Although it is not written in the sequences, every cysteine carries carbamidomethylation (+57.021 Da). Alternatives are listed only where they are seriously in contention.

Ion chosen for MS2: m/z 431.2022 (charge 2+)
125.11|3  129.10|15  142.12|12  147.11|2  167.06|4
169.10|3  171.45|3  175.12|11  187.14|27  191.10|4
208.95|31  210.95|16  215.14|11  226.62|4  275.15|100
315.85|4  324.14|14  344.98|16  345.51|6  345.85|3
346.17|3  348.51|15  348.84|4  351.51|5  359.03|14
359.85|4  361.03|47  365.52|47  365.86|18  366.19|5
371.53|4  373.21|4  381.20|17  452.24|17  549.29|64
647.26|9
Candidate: LTPAHS(+79.97)R [firm, 98%]
PTMs: phosphorylation on S6; Molecular formula: C33H57N12O13P; Monoisotopic mass: 860.3906 Da; Mass error: -0.8 ppm; Explained intensity: 49%; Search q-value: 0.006; Species: Homo sapiens
Peak labels:
275.15,y5-H3PO4++
549.29,y5-H3PO4
187.14,a2
452.24,y4-H3PO4
381.20,y3-H3PO4
324.14,y5++
175.12,y1
215.14,b2
647.26,y5
226.62,y4-H3PO4++
169.10,internal PA

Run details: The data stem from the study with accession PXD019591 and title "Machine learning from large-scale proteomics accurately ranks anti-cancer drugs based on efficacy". Sample: Homo sapiens. Conditions of this sample: material: cancer cell line. The digesting enzyme was trypsin. The peptides were measured on Q Exactive Plus.